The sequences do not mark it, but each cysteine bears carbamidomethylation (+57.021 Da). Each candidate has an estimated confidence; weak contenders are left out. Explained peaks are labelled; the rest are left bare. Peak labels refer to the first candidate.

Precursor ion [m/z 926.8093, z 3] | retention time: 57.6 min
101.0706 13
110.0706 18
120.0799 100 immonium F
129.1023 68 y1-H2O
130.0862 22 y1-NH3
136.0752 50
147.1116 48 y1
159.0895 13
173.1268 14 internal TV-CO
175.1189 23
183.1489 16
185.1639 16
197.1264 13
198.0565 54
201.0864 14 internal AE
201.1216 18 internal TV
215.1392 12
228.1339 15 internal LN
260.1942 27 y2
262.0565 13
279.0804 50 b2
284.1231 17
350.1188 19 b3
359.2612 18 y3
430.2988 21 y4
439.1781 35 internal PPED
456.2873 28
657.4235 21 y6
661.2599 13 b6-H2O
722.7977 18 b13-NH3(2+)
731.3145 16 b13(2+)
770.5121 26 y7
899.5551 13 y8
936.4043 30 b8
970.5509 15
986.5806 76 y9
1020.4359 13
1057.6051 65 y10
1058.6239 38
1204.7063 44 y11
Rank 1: MM(ox)AETVKEPPEDSLFASELNLAVLK
Reliability: more likely than not, 75%
Close rivals: M(ox)MAETVKEPPEDSLFASELNLAVLK (less likely, 25%)
Positional isomers that this scan does not fully resolve.

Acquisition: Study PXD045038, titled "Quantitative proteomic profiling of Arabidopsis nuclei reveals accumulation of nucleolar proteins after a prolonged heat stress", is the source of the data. The sample was prepared from Arabidopsis thaliana. The sample: strain: Col-0; material: seedling nuclei; time: 15-day-old seedlings; medium: MS medium with 1% sucrose; extract: nuclear protein extract. For digestion, trypsin was used. Which instrument? Q Exactive Plus.